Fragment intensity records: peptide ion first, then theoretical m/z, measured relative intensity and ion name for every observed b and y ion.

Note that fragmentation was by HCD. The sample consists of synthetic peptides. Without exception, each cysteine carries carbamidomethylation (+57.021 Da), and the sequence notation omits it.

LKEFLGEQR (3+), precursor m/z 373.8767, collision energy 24
    175.1190 / 40 y1
    242.1863 / 30 b2
    245.1244 / 40 y4^2
    301.6665 / 20 y5^2
    303.1775 / 290 y2
    371.2289 / 30 b3
    432.2201 / 150 y3
    489.2416 / 1000 y4
    503.7694 / 160 y8^2
    518.2973 / 160 b4
    602.3256 / 50 y5
    631.3813 / 20 b5
    688.4028 / 10 b6
    749.3940 / 30 y6
    878.4366 / 20 y7

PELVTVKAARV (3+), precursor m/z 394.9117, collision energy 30
    227.1026 / 360 b2
    272.6819 / 150 y5^2
    274.1874 / 20 y2
    322.2161 / 30 y6^2
    340.1867 / 350 b3
    345.2245 / 160 y3
    372.7400 / 240 y7^2
    416.2616 / 1000 y4
    422.2742 / 230 y8^2
    439.2551 / 180 b4
    478.8162 / 210 y9^2
    540.3028 / 100 b5
    543.3375 / 310 y10^2
    544.3566 / 730 y5
    643.4250 / 180 y6
    744.4727 / 420 y7
    843.5411 / 130 y8

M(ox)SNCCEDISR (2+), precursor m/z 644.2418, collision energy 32
    175.1190 / 360 y1
    235.0747 / 560 b2
    262.1510 / 820 y2
    349.1176 / 180 b3
    375.2350 / 500 y3
    470.1866 / 170 y7^2
    490.2620 / 500 y4
    509.1483 / 80 b4
    527.2081 / 80 y8^2
    619.3046 / 630 y5
    779.3352 / 1000 y6
    939.3659 / 870 y7
    1053.4088 / 720 y8
    1140.4408 / 440 y9

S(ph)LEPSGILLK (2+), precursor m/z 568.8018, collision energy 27
    147.1128 / 40 y1
    260.1969 / 30 y2
    281.0897 / 110 b2
    364.2393 / 180 y7^2
    373.2809 / 40 y3
    410.1323 / 160 b3
    543.3865 / 20 y5
    630.4185 / 30 y6
    727.4713 / 1000 y7
    856.5139 / 110 y8

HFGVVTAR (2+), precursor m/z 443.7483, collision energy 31
    175.1190 / 140 y1
    246.1561 / 20 y2
    285.1346 / 430 b2
    342.1561 / 20 b3
    347.2037 / 30 y3
    441.2245 / 30 b4
    446.2722 / 100 y4
    540.2929 / 20 b5
    545.3406 / 60 y5
    602.3621 / 1000 y6
    749.4304 / 830 y7

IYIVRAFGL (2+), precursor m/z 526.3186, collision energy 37
    132.1019 / 30 y1
    189.1234 / 40 y2
    277.1547 / 170 b2
    563.3300 / 90 y5
    645.4083 / 30 b5
    662.3984 / 440 y6
    716.4454 / 20 b6
    775.4825 / 1000 y7
    863.5138 / 10 b7
    920.5353 / 20 b8
    938.5458 / 480 y8

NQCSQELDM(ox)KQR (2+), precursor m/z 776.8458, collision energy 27
    175.1190 / 267 y1
    243.1088 / 867 b2
    303.1775 / 333 y2
    403.1394 / 467 b3
    431.2725 / 200 y3
    490.1714 / 133 b4
    578.3079 / 733 y4
    618.2300 / 133 b5
    655.7950 / 1000 y10^2
    693.3348 / 467 y5
    719.8243 / 400 y11^2
    747.2726 / 200 b6
    806.4189 / 467 y6
    935.4615 / 467 y7
    975.3836 / 267 b8
    1063.5200 / 267 y8
    1150.5521 / 733 y9
    1310.5828 / 867 y10
    1378.5726 / 67 b11

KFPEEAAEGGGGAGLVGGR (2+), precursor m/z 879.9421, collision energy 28
    175.1190 / 20 y1
    276.1707 / 140 b2
    289.1619 / 80 y3
    388.2303 / 20 y4
    631.3086 / 20 b5
    686.3944 / 20 y8
    702.3457 / 20 b6
    742.3604 / 1000 y17^2
    743.4158 / 20 y9
    773.3828 / 50 b7
    800.4373 / 80 y10
    815.8947 / 310 y18^2
    857.4588 / 270 y11
    902.4254 / 90 b8
    986.5014 / 150 y12
    1057.5385 / 170 y13
    1128.5756 / 120 y14
    1257.6182 / 70 y15
    1386.6608 / 20 y16
    1470.7223 / 10 b16
    1483.7135 / 230 y17

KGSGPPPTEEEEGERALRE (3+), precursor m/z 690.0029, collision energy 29
    148.0604 / 40 y1
    186.1237 / 170 b2
    273.1557 / 90 b3
    304.1616 / 20 y2
    311.1714 / 10 b7^2
    322.6956 / 100 y5^2
    330.1772 / 140 b4
    415.7276 / 260 y7^2
    427.2299 / 70 b5
    480.2489 / 230 y8^2
    488.2827 / 50 y4
    490.7378 / 20 b10^2
    524.2827 / 30 b6
    544.7702 / 150 y9^2
    555.2591 / 10 b11^2
    609.2914 / 130 y10^2
    644.3839 / 30 y5
    648.2911 / 20 b13^2
    673.8127 / 30 y11^2
    722.3832 / 20 b8
    724.3366 / 40 y12^2
    772.8630 / 290 y13^2
    790.8630 / 20 b15^2
    821.3893 / 670 y14^2
    826.3815 / 20 b16^2
    830.4479 / 30 y7
    851.4258 / 50 b9
    869.9158 / 630 y15^2
    882.9236 / 30 b17^2
    898.4265 / 340 y16^2
    941.9425 / 370 y17^2
    970.4532 / 1000 y18^2
    980.4683 / 50 b10
    1088.5331 / 10 y9
    1109.5110 / 30 b11
    1238.5536 / 20 b12

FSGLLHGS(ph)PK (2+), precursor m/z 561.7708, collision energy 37
    147.1128 / 270 y1
    235.1077 / 320 b2
    244.1656 / 1000 y2
    292.1292 / 420 b3
    303.1258 / 200 y5^2
    359.6678 / 200 y6^2
    405.2133 / 130 b4
    411.1639 / 90 y3
    444.7206 / 120 y8^2
    468.1854 / 220 y4
    488.2366 / 180 y9^2
    605.2443 / 520 y5
    655.3562 / 60 b6
    718.3284 / 330 y6
    831.4124 / 50 y7
    888.4339 / 270 y8
    975.4659 / 180 y9